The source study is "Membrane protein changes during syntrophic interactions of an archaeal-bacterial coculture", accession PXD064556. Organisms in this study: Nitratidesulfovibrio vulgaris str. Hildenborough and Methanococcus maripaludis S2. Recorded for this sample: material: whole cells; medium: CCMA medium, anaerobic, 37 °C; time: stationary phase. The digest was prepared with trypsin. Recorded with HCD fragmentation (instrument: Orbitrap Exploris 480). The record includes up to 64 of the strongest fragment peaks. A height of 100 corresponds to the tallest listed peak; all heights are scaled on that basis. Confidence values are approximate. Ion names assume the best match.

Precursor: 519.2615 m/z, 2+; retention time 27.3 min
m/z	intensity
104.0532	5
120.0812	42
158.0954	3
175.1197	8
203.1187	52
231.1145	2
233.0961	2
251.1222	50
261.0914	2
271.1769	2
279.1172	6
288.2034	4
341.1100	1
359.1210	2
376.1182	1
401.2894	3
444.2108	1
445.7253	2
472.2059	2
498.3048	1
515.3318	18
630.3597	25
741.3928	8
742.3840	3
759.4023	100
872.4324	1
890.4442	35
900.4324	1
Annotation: 104.0532 Imm-M | 120.0812 Imm-F | 158.0954 y1-NH3 | 175.1197 y1 | 233.0961 int. ME-CO | 251.1222 a2 | 261.0914 int. ME | 271.1769 y2-NH3 | 279.1172 b2 | 288.2034 y2 | 341.1100 int. EDN-H2O | 359.1210 int. EDN | 376.1182 int. MED | 401.2894 y3 | 445.7253 y7^2 | 472.2059 int. EDNL | 498.3048 y4-NH3 | 515.3318 y4 | 630.3597 y5 | 741.3928 y6-H2O | 759.4023 y6 | 872.4324 y7-H2O | 890.4442 y7
Putative peptide: FMEDNLLR (99%)
Modifications: none; Formula: C45H72N12O14S; Calculated mass: 1036.5012 Da; Precursor error: +7.0 ppm; Explained intensity: 84%; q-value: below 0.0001; Source protein: CBS domain protein (DVU_2516, Q728T6)